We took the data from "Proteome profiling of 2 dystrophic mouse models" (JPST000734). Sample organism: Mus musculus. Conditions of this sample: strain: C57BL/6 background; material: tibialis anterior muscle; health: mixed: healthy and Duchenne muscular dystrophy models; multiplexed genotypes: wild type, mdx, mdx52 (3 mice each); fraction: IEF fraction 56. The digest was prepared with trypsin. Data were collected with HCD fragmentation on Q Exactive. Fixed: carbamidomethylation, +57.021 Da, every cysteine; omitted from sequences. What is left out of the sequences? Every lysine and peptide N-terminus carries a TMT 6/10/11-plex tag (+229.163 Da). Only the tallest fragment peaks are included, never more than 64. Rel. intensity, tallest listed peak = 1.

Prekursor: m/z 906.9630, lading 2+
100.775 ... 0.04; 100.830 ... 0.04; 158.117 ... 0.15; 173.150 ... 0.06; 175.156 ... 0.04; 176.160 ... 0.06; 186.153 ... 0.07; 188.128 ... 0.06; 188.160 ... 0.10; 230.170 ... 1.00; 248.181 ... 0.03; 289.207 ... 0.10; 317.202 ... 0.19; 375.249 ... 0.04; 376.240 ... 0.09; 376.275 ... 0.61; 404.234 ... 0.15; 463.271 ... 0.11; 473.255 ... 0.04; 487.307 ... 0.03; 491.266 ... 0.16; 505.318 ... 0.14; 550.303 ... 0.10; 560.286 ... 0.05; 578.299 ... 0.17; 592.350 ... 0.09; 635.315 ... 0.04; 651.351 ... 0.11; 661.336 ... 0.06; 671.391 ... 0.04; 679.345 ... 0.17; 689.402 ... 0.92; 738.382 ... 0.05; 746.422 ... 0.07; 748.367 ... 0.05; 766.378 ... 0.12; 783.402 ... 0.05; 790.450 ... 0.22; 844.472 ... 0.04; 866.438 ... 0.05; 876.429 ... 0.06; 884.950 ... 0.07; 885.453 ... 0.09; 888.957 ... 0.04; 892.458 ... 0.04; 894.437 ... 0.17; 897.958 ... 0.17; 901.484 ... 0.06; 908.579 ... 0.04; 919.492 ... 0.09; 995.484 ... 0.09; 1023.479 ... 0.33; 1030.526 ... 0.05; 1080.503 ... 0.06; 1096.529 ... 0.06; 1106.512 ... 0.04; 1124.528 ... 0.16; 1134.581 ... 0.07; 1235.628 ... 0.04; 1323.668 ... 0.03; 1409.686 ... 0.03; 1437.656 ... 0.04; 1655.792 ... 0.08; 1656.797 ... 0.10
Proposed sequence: SSSSTSQETPSEK (prob. 0.99)
PTMs: only the fixed ones; Chemical formula: C68[13C]8H127N17[15N]2O31; Error: -2.2 ppm; Intensity explained: 82%; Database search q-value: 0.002; Protein match: Protein FAM210A (Fam210a, Q8BGY7); Protein positions: 97-109; Species: Mus musculus; Measured neutral mass: 1811.911 Da; Residues whose order the peaks leave open: none
Fragment assignments: 376.28 y1, 505.32 y2, 592.35 y3, 689.40 y4, 790.45 y5, 919.49 y6, 1134.58 y8, 1235.63 y9, 1409.69 y11, 317.20 b1, 404.23 b2, 491.27 b3, 578.30 b4, 679.35 b5, 766.38 b6, 894.44 b7, 1023.48 b8, 1124.53 b9, 1437.66 b12, 487.31 y2-H2O, 671.39 y4-H2O, 901.48 y6-H2O, 1030.53 y7-NH3, 473.26 b3-H2O, 560.29 b4-H2O, 661.34 b5-H2O, 748.37 b6-H2O, 876.43 b7-H2O, 1106.51 b9-H2O, 289.21 a1, 376.24 a2, 463.27 a3, 550.30 a4, 651.35 a5, 738.38 a6, 866.44 a7, 995.48 a8, 1096.53 a9, 897.96 parent-H2O 2+, 230.17 intact tag